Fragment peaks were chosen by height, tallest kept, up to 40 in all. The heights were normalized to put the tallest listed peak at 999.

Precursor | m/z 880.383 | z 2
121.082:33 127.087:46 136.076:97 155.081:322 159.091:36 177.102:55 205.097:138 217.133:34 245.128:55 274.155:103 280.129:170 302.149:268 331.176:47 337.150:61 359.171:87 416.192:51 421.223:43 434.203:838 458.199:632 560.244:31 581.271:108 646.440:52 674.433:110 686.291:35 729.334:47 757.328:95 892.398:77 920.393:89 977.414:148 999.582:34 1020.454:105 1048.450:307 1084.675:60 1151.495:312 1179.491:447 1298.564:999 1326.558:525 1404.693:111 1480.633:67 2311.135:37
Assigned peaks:
mz,ion
280.13,y3
337.15,y4
434.20,y5
581.27,y6
458.20,b4
686.29,b6
757.33,b7
920.39,b8
977.41,b9
1048.45,b10
1179.49,b11
1326.56,b12
1480.63,b14
729.33,a7
892.40,a8
1020.45,a10
1151.50,a11
1298.56,a12
127.09,int. PG-CO
155.08,int. PG
177.10,int. GF-CO
205.10,int. GF
217.13,int. FP-CO
245.13,int. FP
302.15,int. FPG
359.17,int. PGFG
136.08,immonium Y
Best match: GREDPMAYGAMFPGFGG
Probability: 99%
Molecular formula: C78H110N20O23S2; Theoretical neutral mass: 1758.7494 Da; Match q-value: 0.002; Protein: Ameloblastin (AMBN, Q9NP70); Residues: 268-284; Species: Homo sapiens; Stretches of unproven order: G1-D4, P5-M6, F15-G17

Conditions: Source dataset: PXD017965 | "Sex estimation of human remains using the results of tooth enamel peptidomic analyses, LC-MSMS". The sample originates from Homo sapiens. The workflow contained no protease digestion step. Measured on Q Exactive.